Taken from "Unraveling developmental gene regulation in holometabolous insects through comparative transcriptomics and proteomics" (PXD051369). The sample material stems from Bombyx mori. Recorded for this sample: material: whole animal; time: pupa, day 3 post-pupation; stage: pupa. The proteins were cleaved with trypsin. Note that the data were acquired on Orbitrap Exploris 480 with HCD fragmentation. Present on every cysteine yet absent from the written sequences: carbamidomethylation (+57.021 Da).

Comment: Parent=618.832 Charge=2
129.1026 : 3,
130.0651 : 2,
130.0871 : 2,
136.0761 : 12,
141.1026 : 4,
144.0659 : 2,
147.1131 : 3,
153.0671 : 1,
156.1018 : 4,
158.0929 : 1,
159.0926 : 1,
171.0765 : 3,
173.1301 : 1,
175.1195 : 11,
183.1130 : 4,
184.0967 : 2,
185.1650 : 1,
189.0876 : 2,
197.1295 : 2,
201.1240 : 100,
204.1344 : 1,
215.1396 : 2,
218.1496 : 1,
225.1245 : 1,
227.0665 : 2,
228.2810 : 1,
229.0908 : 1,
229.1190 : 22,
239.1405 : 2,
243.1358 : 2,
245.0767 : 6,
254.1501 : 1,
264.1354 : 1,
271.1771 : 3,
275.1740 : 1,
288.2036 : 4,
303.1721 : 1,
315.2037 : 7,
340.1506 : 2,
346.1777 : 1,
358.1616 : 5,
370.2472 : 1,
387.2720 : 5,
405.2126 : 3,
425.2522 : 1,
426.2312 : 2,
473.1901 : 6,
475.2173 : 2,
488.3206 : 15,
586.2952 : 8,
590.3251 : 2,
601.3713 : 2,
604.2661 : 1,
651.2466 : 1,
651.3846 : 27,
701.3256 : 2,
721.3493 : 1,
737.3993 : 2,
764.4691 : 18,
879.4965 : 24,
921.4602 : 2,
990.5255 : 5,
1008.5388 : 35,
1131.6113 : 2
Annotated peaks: 201.12 = a2, 1008.54 = y8, 651.38 = y5, 879.50 = y7, 229.12 = b2, 764.47 = y6, 488.32 = y4, 136.08 = immonium Y, 175.12 = y1, 473.19 = b4, 245.08 = int. ED, 358.16 = b3, 990.53 = y8-H2O, 387.27 = y3, 288.20 = y2, 271.18 = y2-NH3, 243.14 = int. IE, 215.14 = int. IE-CO, 340.15 = b3-H2O, 227.07 = int. ED-H2O, 158.09 = y1-NH3, 370.25 = y3-NH3, 225.12 = int. IE-H2O
Hits:
1. DIEDLYTVIR: high
Monoisotopic mass: 1235.6398 Da
Bonds covered: 8 of 9
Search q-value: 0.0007
Precursor neutral mass: 1235.649 Da
Stretches of unproven order: D1-I2